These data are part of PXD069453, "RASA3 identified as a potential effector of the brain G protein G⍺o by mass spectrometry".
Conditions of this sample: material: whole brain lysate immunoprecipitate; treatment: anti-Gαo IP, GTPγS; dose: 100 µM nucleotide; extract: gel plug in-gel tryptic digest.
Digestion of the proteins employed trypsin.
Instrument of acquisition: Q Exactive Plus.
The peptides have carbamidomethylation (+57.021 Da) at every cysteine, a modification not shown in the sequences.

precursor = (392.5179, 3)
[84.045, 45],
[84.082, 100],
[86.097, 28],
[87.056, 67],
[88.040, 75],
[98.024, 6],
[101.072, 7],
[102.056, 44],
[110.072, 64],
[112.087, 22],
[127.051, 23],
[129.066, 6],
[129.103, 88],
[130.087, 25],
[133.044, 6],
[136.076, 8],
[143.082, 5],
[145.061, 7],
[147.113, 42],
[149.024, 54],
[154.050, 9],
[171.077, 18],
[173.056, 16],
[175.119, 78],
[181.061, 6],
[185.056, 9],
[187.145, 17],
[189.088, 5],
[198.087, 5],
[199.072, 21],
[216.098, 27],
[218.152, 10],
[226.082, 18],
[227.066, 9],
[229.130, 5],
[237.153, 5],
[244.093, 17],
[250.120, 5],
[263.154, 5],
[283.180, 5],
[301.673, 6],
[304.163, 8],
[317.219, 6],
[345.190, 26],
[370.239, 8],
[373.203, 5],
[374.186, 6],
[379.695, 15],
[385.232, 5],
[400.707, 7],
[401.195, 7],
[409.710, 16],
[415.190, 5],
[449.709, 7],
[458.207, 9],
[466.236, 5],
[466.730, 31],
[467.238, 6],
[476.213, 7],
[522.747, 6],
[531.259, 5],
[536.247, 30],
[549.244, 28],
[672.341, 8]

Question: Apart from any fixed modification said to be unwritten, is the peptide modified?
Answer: No, none to report.

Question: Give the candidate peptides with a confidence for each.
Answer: NENESEAARR
Estimated confidence: secure

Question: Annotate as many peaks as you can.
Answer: 175.119 (y1), 237.153 (y4^2), 301.673 (y5^2), 345.190 (y6^2), 409.710 (y7^2), 466.730 (y8^2), 531.259 (y9^2), 244.093 (b2), 385.232 (y3-NH3), 672.341 (y6-NH3), 400.707 (y7-H2O^2), 401.195 (y7-NH3^2), 522.747 (y9-NH3^2), 226.082 (b2-H2O), 227.066 (b2-NH3), 87.056 (a1), 216.098 (a2), 84.045 (imm. E-H2O), 102.056 (imm. E), 112.087 (imm. R-NH3)

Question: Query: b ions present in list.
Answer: b2.